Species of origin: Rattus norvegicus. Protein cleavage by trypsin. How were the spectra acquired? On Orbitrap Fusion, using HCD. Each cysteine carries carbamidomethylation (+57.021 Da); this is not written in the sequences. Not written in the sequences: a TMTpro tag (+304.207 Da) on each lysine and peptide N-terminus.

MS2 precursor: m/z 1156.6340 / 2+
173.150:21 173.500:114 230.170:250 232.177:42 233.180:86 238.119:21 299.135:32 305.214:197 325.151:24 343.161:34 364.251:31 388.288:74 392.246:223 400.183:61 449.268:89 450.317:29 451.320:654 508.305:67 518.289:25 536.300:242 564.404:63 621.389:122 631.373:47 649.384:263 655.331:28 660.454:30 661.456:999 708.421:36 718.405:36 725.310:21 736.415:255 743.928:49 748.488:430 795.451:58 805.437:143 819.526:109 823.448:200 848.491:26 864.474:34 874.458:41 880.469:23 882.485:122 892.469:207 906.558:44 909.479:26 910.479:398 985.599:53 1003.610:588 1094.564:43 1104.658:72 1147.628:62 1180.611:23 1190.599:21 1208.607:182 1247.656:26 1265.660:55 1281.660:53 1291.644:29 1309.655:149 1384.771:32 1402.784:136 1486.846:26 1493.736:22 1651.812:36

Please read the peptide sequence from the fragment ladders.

The 2+ precursor at m/z 1156.6340 corresponds to a neutral mass of 2311.253 Da.

y series, read from the C-terminus, beginning at water plus a proton (19.018):
y1 451.320: +432.302 = K(+304.21)
y2 564.404: +113.084 = L/I
y3 661.456: +97.052 = P
y4 748.488: +87.032 = S
y5 819.526: +71.038 = A
y6 906.558: +87.032 = S
y7 1003.610: +97.052 = P
y8 1104.658: +101.048 = T
y? 1402.784: +298.126 = a gap that this step does not resolve
Gap from the last y ion to MH+: 909.48 = a gap that this step does not resolve

b series, N-terminal residue first, counted from a proton (1.007):
b1 392.246: +391.239 = S with the terminal +304.21
b2 449.268: +57.022 = G
b3 536.300: +87.032 = S
b4 649.384: +113.084 = L/I
b5 736.415: +87.031 = S
b6 823.448: +87.033 = S
b7 910.479: +87.031 = S
b9 1094.564: +184.085 = a gap that may be P + S (this step gives no order)
b10 1208.607: +114.043 = N
b11 1309.655: +101.048 = T
b13 1493.736: +184.081 = a gap that may be P + S (this step gives no order)
b15 1651.812: +158.076 = a gap that may be A + S, or G + T (this step gives no order)
From the final b ion to the full peptide (MH+, water subtracted): 642.44 = a gap that this step does not resolve

These steps get as far as SGSLSSS(184.085 Da)NTPSASPLK, leaving the gaps open. Read L as L or I.

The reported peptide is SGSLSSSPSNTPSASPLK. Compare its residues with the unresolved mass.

184.085 Da is PS, whose residues add up to 184.085.
Total: 2311.252 Da calculated, 2311.253 Da from the precursor.

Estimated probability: 0.99
What each peak is: 661.456 (y3) | 451.320 (y1) | 1003.610 (y7) | 748.488 (y4) | 910.479 (b7) | 649.384 (b4) | 736.415 (b5) | 536.300 (b3) | 392.246 (b1) | 892.469 (b7-H2O) | 823.448 (b6) | 305.214 (tag ion) | 1208.607 (b10) | 1309.655 (b11) | 805.437 (b6-H2O) | 1402.784 (y11) | 621.389 (a4) | 882.485 (a7) | 819.526 (y5) | 449.268 (b2) | 1104.658 (y8) | 508.305 (a3) | 564.404 (y2) | 1147.628 (parent-H2O 2+) | 400.183 (internal PSNT) | 795.451 (a6) | 1281.660 (a11) | 985.599 (y7-H2O) | 631.373 (b4-H2O) | 906.558 (y6) | 1094.564 (b9) | 708.421 (a5) | 1651.812 (b15) | 718.405 (b5-H2O) | 343.161 (internal PSAS) | 299.135 (internal PSN) | 1384.771 (y11-H2O) | 364.251 (a1) | 1291.644 (b11-H2O) | 518.289 (b3-H2O) | 1180.611 (a10) | 880.469 (y15-NH3 2+) | 1493.736 (b13) | 1190.599 (b10-H2O)